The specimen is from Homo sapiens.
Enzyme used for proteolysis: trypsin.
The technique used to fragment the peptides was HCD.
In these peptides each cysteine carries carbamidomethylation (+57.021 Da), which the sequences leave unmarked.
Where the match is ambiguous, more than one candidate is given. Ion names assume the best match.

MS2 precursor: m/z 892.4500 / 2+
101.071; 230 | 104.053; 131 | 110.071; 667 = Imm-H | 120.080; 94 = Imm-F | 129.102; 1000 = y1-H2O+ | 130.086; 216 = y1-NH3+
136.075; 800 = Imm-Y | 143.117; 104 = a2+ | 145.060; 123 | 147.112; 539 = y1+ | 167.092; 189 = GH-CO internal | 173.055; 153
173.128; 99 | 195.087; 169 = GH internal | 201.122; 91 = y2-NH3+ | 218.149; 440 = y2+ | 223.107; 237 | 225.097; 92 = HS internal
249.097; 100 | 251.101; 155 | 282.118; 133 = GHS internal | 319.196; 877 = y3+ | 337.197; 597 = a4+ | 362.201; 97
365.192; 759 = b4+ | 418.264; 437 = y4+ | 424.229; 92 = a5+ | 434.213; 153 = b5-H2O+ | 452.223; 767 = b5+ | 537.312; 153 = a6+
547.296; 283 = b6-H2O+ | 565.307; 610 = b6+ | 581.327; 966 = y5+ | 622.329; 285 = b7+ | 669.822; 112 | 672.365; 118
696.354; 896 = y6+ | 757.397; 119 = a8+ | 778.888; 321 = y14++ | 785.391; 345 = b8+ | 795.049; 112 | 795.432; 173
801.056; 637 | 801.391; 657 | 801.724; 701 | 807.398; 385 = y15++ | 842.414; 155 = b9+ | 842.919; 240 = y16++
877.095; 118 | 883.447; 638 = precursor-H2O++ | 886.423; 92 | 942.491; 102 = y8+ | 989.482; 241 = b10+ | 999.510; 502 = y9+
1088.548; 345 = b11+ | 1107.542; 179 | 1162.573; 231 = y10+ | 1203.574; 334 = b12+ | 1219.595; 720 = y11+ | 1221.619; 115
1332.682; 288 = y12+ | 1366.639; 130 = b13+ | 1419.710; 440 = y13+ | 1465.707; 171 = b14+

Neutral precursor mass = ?
In daltons, 1782.885, from (m/z − 1.00728) × 2.

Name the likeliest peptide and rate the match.
VAGHSLGYGFVN(deam)YVTAK
Confidence: 99%
Also possible: -